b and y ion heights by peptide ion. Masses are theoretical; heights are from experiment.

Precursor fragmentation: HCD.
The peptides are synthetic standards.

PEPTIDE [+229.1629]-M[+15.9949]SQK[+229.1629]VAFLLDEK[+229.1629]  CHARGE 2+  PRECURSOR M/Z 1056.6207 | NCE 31
376.28 <29.0> (y1)
377.21 <6.0> (b1)
464.24 <2.0> (b2)
505.32 <100.0> (y2)
560.33 <1.0> (b6^2+)
592.30 <4.0> (b3)
620.35 <18.0> (y3)
633.87 <2.0> (b7^2+)
690.41 <3.0> (b8^2+)
733.43 <13.0> (y4)
746.95 <2.0> (b9^2+)
760.98 <5.0> (y9^2+)
804.47 <11.0> (b10^2+)
825.01 <8.0> (y10^2+)
846.51 <14.0> (y5)
868.52 <15.0> (y11^2+)
949.55 <9.0> (b4)
993.58 <15.0> (y6)
1048.62 <20.0> (b5)
1064.62 <25.0> (y7)
1119.66 <8.0> (b6)
1163.69 <12.0> (y8)
1266.73 <7.0> (b7)
1379.81 <5.0> (b8)
1492.90 <4.0> (b9)
1520.95 <4.0> (y9)
1607.92 <21.0> (b10)
1736.04 <5.0> (y11)
1736.97 <5.0> (b11)

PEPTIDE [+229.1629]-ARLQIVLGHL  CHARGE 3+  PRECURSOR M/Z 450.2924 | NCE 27
132.10 <2.0> (y1)
269.16 <4.0> (y2)
326.18 <2.0> (y3)
406.27 <2.0> (b5^2+)
439.27 <1.0> (y4)
455.81 <6.0> (b6^2+)
512.35 <8.0> (b7^2+)
538.33 <2.0> (y5)
540.86 <100.0> (b8^2+)
609.39 <12.0> (b9^2+)
1080.71 <2.0> (b8)

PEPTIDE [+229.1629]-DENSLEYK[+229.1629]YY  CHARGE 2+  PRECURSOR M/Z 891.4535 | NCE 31
345.20 <24.0> (b1)
474.24 <19.0> (b2)
588.28 <19.0> (b3)
675.31 <20.0> (b4)
702.40 <26.0> (y3)
719.38 <100.0> (b8^2+)
788.40 <20.0> (b5)
800.92 <69.0> (b9^2+)
865.47 <45.0> (y4)
917.44 <64.0> (b6)
994.51 <24.0> (y5)
1080.50 <29.0> (b7)
1107.59 <14.0> (y6)
1194.62 <16.0> (y7)
1308.67 <17.0> (y8)
1437.71 <18.0> (y9)

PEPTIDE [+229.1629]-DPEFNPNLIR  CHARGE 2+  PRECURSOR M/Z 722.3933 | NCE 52
175.12 <63.0> (y1)
288.20 <8.0> (y2)
345.20 <100.0> (b1)
401.29 <5.0> (y3)
442.25 <11.0> (b2)
571.29 <40.0> (b3)
612.38 <5.0> (y5)
718.36 <12.0> (b4)
832.40 <9.0> (b5)
873.49 <1.0> (y7)
1099.59 <2.0> (y9)

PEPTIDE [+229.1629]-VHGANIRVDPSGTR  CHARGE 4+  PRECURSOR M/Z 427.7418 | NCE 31
175.12 <8.0> (y1)
233.65 <64.0> (b2^2+)
259.14 <7.0> (y5^2+)
262.16 <42.0> (b3^2+)
276.17 <1.0> (y2)
297.68 <13.0> (b4^2+)
326.53 <6.0> (b7^3+)
329.24 <37.0> (b1)
333.19 <10.0> (y3)
334.19 <1.0> (y9^3+)
354.70 <10.0> (b5^2+)
397.90 <86.0> (b9^3+)
411.25 <3.0> (b6^2+)
420.22 <11.0> (y4)
430.25 <1.0> (b10^3+)
444.24 <3.0> (y8^2+)
460.58 <4.0> (y13^3+)
466.30 <11.0> (b2)
489.30 <2.0> (b7^2+)
500.78 <7.0> (y9^2+)
517.27 <100.0> (y5)
523.32 <5.0> (b3)
557.80 <24.0> (y10^2+)
593.32 <13.0> (y11^2+)
596.34 <18.0> (b9^2+)
621.83 <37.0> (y12^2+)
632.30 <2.0> (y6)
644.87 <1.0> (b10^2+)
688.39 <1.0> (b11^2+)
708.40 <2.0> (b5)
716.90 <2.0> (b12^2+)
731.37 <2.0> (y7)

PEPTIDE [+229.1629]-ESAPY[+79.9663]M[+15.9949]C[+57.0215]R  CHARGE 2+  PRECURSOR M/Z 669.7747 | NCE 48
175.12 <47.0> (y1)
335.15 <22.0> (y2)
359.21 <49.0> (b1)
446.24 <58.0> (b2)
517.28 <100.0> (b3)
614.33 <11.0> (b4)
857.36 <11.0> (b5)
1004.40 <2.0> (b6)

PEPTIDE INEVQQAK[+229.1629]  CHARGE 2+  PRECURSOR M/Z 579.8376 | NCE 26
228.13 <33.0> (b2)
352.22 <6.0> (y4^2+)
357.18 <79.0> (b3)
376.28 <48.0> (y1)
401.75 <6.0> (y5^2+)
447.31 <66.0> (y2)
456.25 <34.0> (b4)
466.27 <4.0> (y6^2+)
523.30 <8.0> (y7^2+)
575.37 <64.0> (y3)
584.30 <10.0> (b5)
703.43 <100.0> (y4)
712.36 <9.0> (b6)
783.40 <4.0> (b7)
802.50 <27.0> (y5)
931.54 <13.0> (y6)

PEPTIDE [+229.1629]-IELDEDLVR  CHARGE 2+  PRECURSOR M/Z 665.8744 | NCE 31
175.12 <67.0> (y1)
274.19 <5.0> (y2)
343.25 <28.0> (b1)
387.27 <100.0> (y3)
472.30 <21.0> (b2)
502.30 <20.0> (y4)
585.38 <9.0> (b3)
631.34 <60.0> (y5)
700.41 <71.0> (b4)
746.37 <6.0> (y6)
829.45 <12.0> (b5)
859.45 <14.0> (y7)
944.48 <83.0> (b6)
988.49 <16.0> (y8)
1057.56 <25.0> (b7)
1156.63 <15.0> (b8)